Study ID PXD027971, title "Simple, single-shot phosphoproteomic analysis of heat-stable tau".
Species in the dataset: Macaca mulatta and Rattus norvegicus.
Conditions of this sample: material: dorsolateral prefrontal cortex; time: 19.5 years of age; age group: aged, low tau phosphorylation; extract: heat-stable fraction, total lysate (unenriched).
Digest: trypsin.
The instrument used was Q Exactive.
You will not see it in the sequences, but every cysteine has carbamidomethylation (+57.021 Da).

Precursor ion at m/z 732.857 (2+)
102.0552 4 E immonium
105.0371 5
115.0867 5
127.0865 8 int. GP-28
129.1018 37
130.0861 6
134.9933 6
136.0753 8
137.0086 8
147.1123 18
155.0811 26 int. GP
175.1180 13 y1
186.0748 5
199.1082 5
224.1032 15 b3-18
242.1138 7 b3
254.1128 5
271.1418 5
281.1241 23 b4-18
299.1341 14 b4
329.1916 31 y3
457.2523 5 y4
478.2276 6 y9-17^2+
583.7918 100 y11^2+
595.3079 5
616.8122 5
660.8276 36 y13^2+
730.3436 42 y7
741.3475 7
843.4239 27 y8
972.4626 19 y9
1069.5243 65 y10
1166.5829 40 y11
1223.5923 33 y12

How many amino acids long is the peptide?
Length: 15 residues.

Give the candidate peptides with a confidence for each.
SGPGPPELGSEQPGR 99%

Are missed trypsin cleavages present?
The peptide contains none.

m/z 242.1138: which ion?
That peak, m/z 242.1138, is b3: the first 3 residues (SGP), charge 1+.